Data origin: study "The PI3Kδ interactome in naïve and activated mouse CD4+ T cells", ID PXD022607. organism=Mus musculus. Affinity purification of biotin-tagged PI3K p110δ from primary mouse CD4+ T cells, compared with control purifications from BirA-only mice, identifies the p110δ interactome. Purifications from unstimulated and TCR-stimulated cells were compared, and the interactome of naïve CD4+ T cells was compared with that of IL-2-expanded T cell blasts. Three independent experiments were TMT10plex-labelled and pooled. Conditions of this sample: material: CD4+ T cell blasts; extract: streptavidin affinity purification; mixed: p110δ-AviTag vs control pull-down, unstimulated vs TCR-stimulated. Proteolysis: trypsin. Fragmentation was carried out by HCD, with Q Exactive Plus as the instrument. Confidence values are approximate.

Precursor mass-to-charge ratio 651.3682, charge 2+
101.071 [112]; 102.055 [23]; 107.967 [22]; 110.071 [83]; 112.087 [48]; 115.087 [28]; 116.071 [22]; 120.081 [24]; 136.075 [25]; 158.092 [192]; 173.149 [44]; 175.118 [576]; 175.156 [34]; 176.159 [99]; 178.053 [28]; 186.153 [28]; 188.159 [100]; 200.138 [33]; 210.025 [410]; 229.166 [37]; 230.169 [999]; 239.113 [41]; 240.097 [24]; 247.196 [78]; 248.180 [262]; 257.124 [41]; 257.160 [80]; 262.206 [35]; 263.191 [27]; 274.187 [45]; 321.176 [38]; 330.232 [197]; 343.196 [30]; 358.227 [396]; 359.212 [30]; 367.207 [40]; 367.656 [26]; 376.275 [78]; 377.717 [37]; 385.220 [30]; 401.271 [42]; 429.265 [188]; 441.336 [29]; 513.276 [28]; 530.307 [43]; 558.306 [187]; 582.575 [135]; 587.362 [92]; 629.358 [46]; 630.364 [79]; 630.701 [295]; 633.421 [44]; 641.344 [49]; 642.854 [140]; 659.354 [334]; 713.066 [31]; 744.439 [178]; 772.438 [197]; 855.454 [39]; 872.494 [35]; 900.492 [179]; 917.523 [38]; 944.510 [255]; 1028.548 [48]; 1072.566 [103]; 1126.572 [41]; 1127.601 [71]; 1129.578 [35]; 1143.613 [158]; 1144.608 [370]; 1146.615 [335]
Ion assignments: 101.071 (imm. Q); 102.055 (imm. E); 112.087 (imm. R-NH3); 158.092 (y1-NH3); 175.118 (y1); 230.169 (intact tag); 257.124 (internal-QQ); 257.160 (y2-NH3); 274.187 (y2); 330.232 (a1); 343.196 (internal-TLQ); 358.227 (b1); 385.220 (y3-NH3); 401.271 (a2); 429.265 (b2); 513.276 (y4-NH3); 530.307 (y4); 558.306 (b3); 641.344 (b4-H2O); 642.854 (precursor-NH3^2+); 659.354 (b4); 744.439 (y6); 772.438 (b5); 900.492 (b6); 944.510 (y8); 1028.548 (b7)
Matches:
- (tmt)-QAETLQQVR [0.99]
PTMs: a TMT 6/10/11-plex tag on the N-terminus
Intensity explained: 56%
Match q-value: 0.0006
From protein: Rab GTPase-binding effector protein 2 (Rabep2, Q91WG2)
Organism: Mus musculus
Order taken from the database: none